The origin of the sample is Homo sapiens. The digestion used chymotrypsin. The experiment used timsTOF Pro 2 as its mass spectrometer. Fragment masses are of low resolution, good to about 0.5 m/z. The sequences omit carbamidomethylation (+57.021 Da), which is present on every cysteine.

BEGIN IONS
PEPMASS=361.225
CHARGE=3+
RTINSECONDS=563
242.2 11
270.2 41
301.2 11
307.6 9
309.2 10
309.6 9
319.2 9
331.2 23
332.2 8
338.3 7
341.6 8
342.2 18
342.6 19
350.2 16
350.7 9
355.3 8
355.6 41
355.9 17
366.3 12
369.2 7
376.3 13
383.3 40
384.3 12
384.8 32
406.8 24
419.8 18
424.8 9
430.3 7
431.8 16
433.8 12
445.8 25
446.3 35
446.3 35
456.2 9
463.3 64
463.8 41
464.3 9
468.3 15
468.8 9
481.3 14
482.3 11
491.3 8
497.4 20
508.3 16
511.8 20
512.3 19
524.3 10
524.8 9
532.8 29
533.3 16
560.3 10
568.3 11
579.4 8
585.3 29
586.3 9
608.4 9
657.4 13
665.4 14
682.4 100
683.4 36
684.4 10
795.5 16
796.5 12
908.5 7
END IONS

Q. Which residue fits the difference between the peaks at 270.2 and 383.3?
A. A difference of 113.1 is observed; it matches leucine or isoleucine (L/I), residue mass 113.1.

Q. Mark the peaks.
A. 331.2 (y(3) +RVG); 446.3 (y(4) +D); 350.2 (y(6)++ +PR); 406.8 (y(7)++ +I); 463.3 (y(8)++ +I); 270.2 (b(2) +RI); 383.3 (b(3) +I); 376.3 (b(6)++ +PRD); 908.5 (y(8)-NH3); 366.3 (b(3)-NH3); 242.2 (a(2)); 355.3 (a(3)); 355.6 (precursor-H2O+++); 384.3 (b(3) iso1)

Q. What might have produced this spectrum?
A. RIIPRDRVG 99%